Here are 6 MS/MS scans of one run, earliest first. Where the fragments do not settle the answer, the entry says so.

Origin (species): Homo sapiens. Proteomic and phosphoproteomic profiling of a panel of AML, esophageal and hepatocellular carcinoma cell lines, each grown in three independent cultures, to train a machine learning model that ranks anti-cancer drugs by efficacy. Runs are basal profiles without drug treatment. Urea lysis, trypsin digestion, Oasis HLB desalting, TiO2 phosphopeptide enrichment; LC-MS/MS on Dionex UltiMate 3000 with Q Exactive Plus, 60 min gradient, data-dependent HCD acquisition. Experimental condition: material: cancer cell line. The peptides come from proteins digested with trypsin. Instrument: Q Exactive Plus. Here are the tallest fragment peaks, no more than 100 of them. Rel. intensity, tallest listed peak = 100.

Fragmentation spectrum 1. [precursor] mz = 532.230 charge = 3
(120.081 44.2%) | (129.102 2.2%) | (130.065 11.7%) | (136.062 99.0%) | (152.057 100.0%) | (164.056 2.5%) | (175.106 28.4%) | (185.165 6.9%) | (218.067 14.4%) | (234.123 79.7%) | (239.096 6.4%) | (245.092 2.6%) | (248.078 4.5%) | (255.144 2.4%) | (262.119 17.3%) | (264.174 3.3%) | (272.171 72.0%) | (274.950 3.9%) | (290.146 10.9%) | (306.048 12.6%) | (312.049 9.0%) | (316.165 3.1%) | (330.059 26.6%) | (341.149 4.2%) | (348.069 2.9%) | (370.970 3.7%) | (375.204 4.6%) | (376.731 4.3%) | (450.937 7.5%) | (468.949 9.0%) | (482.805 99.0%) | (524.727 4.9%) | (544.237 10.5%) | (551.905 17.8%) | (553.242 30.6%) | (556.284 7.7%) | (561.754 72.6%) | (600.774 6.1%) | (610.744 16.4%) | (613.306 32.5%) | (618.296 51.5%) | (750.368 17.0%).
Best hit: NFIGNSNHGSQS[Phospho]PR
How sure: highly likely
Not ruled out: NFIGNSNHGS[Phospho]QSPR, less likely
Same sequence; the site is what is uncertain.
Modifications: phosphorylation on S12
Chemical formula: C62H96N23O25P
Protein match: Histone-lysine N-methyltransferase MECOM (MECOM, Q03112)
Peak labels (top candidate):
F immonium: 120.081
a2: 234.123
b2-NH3: 245.092
y2-NH3: 255.144
b2: 262.119
y2: 272.171
b3: 375.204
y5-H3PO4: 556.284
y11-H3PO4++: 561.754
y11++: 610.744
y6-H3PO4: 613.306
y12-H3PO4++: 618.296
y7-H3PO4: 750.368

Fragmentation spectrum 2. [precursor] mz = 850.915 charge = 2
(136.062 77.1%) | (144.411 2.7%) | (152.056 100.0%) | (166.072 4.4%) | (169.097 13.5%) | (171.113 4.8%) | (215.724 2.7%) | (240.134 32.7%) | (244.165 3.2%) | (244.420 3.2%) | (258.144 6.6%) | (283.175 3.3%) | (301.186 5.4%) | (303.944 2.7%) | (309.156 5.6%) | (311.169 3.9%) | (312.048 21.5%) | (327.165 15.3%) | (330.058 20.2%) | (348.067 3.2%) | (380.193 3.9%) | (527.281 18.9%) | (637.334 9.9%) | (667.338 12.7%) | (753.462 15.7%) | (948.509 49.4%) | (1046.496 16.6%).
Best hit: LGSAPAASPALAS[Phospho]PEGPK
How sure: highly likely
Modifications: phosphorylation on S13
Chemical formula: C71H118N19O27P
Protein match: Coiled-coil domain-containing protein 9B (CCDC9B, Q6ZUT6)
Peak labels:
b2: 171.113
b3-H2O: 240.134
y2: 244.165
b3: 258.144
y3-H2O: 283.175
y3: 301.186
b4-H2O: 311.169
internal SAPA: 327.165
y5: 527.281
b8-H2O: 637.334
y7-H3PO4: 667.338
y10-H3PO4: 948.509
y10: 1046.496

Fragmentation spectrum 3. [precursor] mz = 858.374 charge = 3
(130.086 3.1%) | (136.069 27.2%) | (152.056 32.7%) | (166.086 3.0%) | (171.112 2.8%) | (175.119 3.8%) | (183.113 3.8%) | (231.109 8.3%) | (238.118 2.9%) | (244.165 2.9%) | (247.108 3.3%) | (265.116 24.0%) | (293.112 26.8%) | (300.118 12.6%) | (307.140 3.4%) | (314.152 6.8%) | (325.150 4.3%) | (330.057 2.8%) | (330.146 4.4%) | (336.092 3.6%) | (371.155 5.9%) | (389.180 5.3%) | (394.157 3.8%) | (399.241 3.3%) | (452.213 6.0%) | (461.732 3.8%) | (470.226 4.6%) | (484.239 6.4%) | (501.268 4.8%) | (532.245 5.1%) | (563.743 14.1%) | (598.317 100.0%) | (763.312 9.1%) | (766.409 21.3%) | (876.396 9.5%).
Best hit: YETPSDAIEVIS[Phospho]PASS[Phospho]PAPPQEK
How sure: about even
Not ruled out: YETPS[Phospho]DAIEVISPASS[Phospho]PAPPQEK, less likely; YETPSDAIEVIS[Phospho]PAS[Phospho]SPAPPQEK, less likely; YET[Phospho]PSDAIEVISPASS[Phospho]PAPPQEK, less likely
Same sequence; the site is what is uncertain.
Peak labels (top candidate):
y1-NH3: 130.086
a2: 265.116
b2: 293.112
internal PSD: 300.118
internal S[Phospho]PA: 336.092
internal PSDA: 371.155
b3: 394.157
internal PPQE: 452.213
y9-H3PO4++: 461.732
y4-NH3: 484.239
y4: 501.268
y5: 598.317
y7: 766.409

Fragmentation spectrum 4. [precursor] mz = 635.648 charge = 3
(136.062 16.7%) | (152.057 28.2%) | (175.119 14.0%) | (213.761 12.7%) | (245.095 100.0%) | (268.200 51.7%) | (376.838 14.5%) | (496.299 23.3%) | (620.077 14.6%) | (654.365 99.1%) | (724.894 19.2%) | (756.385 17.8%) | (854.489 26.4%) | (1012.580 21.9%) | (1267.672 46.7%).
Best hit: LS[Phospho]LPM[Oxidation]PASGTSLSAAIHR
How sure: highly likely
Modifications: phosphorylation on S2 and oxidation on M5
Chemical formula: C78H134N23O28PS
Protein match: Growth factor receptor-bound protein 7 (GRB7, Q14451)
Peak labels:
y1: 175.119
internal PM[Oxidation]: 245.095
y4: 496.299
y6: 654.365
y15++: 756.385
y8: 854.489
y13: 1267.672

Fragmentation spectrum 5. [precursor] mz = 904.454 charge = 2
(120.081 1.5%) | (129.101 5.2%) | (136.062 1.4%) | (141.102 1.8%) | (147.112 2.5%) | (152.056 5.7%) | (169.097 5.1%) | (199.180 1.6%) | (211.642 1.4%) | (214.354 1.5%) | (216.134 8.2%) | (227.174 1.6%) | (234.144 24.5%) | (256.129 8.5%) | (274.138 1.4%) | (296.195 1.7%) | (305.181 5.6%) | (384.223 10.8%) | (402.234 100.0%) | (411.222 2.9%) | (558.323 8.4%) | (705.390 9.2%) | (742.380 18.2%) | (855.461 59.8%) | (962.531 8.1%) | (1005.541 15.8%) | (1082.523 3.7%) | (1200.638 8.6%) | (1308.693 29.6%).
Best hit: ILS[Phospho]DVTHSAVFGVPASK
How sure: almost certain
Modifications: phosphorylation on S3
Chemical formula: C78H127N20O27P
Protein match: AP2-associated protein kinase 1 (AAK1, Q2M2I8)
Peak labels:
F immonium: 120.081
y1-H2O: 129.101
internal PA-CO: 141.102
y1: 147.112
internal PA: 169.097
a2: 199.180
y2-H2O: 216.134
b2: 227.174
y2: 234.144
internal PAS: 256.129
b3-H3PO4: 296.195
y3: 305.181
y4-H2O: 384.223
y4: 402.234
b4-H3PO4: 411.222
y6: 558.323
y7: 705.390
y15-H3PO4++: 742.380
precursor-H3PO4++: 855.461
y10: 962.531
b10-H3PO4: 1005.541
y12: 1200.638
b13-H3PO4: 1308.693

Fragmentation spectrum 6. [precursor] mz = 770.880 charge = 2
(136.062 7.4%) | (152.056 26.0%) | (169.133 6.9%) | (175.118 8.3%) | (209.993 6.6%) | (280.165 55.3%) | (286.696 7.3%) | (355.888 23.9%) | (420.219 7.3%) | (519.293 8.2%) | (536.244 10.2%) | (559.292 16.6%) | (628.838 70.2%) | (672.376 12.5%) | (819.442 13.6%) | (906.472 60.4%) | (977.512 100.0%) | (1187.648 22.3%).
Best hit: VSS[Phospho]PLASFLQQQR
How sure: almost certain
Modifications: phosphorylation on S3
Chemical formula: C64H106N19O23P
Protein match: Exophilin-5 (EXPH5, Q8NEV8)
Peak labels:
y1: 175.118
y4: 559.292
y11-H3PO4++: 628.838
y5: 672.376
y6: 819.442
y7: 906.472
y8: 977.512
y10: 1187.648